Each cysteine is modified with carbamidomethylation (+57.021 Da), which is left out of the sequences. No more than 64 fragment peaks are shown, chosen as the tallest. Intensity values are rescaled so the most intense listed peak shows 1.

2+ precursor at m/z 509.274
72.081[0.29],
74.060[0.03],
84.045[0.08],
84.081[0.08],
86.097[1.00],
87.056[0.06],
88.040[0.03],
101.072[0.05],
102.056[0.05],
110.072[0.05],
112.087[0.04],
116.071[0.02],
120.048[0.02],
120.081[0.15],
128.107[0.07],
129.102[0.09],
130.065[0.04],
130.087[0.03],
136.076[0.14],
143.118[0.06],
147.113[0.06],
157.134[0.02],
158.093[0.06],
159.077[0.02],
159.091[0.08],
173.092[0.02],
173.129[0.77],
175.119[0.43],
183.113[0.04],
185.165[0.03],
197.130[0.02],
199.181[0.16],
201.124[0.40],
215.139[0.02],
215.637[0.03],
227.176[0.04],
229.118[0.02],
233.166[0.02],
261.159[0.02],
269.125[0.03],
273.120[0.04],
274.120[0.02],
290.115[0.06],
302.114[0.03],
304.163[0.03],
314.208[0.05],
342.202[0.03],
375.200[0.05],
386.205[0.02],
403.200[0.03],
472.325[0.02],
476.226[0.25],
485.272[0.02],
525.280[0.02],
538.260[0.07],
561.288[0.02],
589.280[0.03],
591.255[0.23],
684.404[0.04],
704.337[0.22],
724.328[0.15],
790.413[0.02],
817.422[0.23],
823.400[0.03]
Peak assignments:
ion	m/z
immonium L/I	86.10
a2	173.13
y1	175.12
b2	201.12
y3	476.23
y4	591.26
y6	817.42
y5	704.34
internal LL-CO	199.18
immonium W	159.09
y1-NH3	158.09
b3	314.21
internal LL	227.18
y2-NH3	273.12
b2-H2O	183.11
immonium R-NH3	112.09
immonium D	88.04
internal LLD	342.20
internal DW	302.11
internal DW-CO	274.12
internal LD	229.12
Ranking:
- SLLLDWDR - 0.99
Modified residues: none; Monoisotopic mass: 1016.5291 Da; Intensity explained: 65%; Protein's organism: Homo sapiens; Order not shown by the fragments: S1-L2, W6-D7
Apparently also in the isolation window: AAM[+15.9949]IWIVGEYAER (3+), giving b3 290.12, y2 304.16, y3 375.20, b4 403.20, y4 538.26, b5 589.28, y6 724.33, y7 823.40

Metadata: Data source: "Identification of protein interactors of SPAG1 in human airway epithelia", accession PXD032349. This one is from Homo sapiens. The proteins underwent trypsin digestion. Fragment spectra were generated by HCD and measured on Q Exactive HF.